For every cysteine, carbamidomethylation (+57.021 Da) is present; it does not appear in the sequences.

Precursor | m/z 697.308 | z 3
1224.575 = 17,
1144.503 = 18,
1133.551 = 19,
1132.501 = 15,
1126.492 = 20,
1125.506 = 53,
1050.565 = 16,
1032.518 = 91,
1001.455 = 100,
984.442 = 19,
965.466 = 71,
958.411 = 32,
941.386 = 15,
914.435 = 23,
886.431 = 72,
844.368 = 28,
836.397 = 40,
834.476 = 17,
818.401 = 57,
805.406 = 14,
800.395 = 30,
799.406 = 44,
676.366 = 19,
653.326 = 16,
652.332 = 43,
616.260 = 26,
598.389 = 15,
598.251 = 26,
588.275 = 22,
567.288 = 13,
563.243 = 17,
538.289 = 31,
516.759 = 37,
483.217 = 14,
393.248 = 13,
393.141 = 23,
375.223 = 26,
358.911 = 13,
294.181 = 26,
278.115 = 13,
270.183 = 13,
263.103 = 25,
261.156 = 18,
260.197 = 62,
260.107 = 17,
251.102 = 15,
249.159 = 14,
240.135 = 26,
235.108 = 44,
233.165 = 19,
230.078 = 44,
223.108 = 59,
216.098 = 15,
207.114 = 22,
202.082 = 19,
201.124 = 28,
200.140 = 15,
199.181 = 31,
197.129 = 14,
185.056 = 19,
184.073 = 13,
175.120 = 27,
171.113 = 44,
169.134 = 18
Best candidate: EKENDIDNMDSFNYDIK (prob. 99%)
Elemental formula: C88H132N22O35S
Explained intensity: 33%
Cleavages seen: 10 of 16
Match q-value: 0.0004
Observed mass: 2088.902 Da
Residues whose order the peaks leave open: E1-D5, I6-D7, I16-K17
Annotation:
1224.575 = 17 <?>,
1144.503 = 18 <?>,
1133.551 = 19 <?>,
1132.501 = 15 <y9>,
1126.492 = 20 <?>,
1125.506 = 53 <?>,
1050.565 = 16 <?>,
1032.518 = 91 <?>,
1001.455 = 100 <y8>,
984.442 = 19 <y8-17>,
965.466 = 71 <?>,
958.411 = 32 <b8>,
941.386 = 15 <b8-17>,
914.435 = 23 <?>,
886.431 = 72 <y7>,
844.368 = 28 <b7>,
836.397 = 40 <?>,
834.476 = 17 <?>,
818.401 = 57 <?>,
805.406 = 14 <?>,
800.395 = 30 <?>,
799.406 = 44 <y6>,
676.366 = 19 <?>,
653.326 = 16 <?>,
652.332 = 43 <y5>,
616.260 = 26 <b5>,
598.389 = 15 <?>,
598.251 = 26 <b5-18>,
588.275 = 22 <?>,
567.288 = 13 <?>,
563.243 = 17 <?>,
538.289 = 31 <y4>,
516.759 = 37 <?>,
483.217 = 14 <b4-18>,
393.248 = 13 <?>,
393.141 = 23 <int NYD>,
375.223 = 26 <y3>,
358.911 = 13 <?>,
294.181 = 26 <?>,
278.115 = 13 <?>,
270.183 = 13 <?>,
263.103 = 25 <?>,
261.156 = 18 <?>,
260.197 = 62 <y2>,
260.107 = 17 <?>,
251.102 = 15 <?>,
249.159 = 14 <?>,
240.135 = 26 <b2-18>,
235.108 = 44 <?>,
233.165 = 19 <?>,
230.078 = 44 <?>,
223.108 = 59 <?>,
216.098 = 15 <?>,
207.114 = 22 <?>,
202.082 = 19 <?>,
201.124 = 28 <?>,
200.140 = 15 <?>,
199.181 = 31 <?>,
197.129 = 14 <?>,
185.056 = 19 <?>,
184.073 = 13 <?>,
175.120 = 27 <?>,
171.113 = 44 <?>,
169.134 = 18 <?>

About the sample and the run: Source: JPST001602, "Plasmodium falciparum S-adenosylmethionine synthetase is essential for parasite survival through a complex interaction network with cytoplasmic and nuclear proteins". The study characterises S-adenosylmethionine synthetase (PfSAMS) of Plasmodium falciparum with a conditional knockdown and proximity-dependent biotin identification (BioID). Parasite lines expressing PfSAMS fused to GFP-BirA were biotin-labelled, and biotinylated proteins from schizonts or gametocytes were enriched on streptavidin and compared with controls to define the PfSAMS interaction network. Sample details: organism: Plasmodium falciparum; strain: NF54; extract: streptavidin pull-down of biotinylated proteins; method: nanoLC-MS/MS Orbitrap Exploris 480 DDA positive mode. Peptides were generated by digestion with trypsin. Fragmentation mode: HCD.